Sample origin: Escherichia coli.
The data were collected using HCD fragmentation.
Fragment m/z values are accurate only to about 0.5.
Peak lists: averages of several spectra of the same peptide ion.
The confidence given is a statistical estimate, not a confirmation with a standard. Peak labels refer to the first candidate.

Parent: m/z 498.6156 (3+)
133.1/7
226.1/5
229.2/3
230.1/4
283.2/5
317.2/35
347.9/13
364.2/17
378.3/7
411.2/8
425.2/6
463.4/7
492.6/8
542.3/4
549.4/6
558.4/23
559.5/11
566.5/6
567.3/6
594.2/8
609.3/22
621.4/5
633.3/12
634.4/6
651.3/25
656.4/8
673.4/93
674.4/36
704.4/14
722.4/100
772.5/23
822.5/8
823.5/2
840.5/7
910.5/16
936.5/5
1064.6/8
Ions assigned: 317.2 y3, 558.4 y5, 673.4 y6, 772.5 y7, 364.2 b3, 594.2 b5, 651.3 b6, 722.4 b7, 411.2 b8++, 936.5 b9, 1064.6 b10, 229.2 y2-NH3, 656.4 y6-NH3, 633.3 b6-H2O, 704.4 b7-H2O, 559.5 y5 M+1
Leading candidate: ILHETGAVDQIAVK, confident, 99%
Elemental formula: C66H112N18O21; Calculated monoisotopic mass: 1492.8249 Da; Share of listed intensity explained: 68%; Bonds covered: 8 of 13; Protein: Low-affinity gluconate transporter (gntU, P0AC96); Taxon: Escherichia coli; Residues the ladder does not order: I1-H3, E4-T5, A12-K14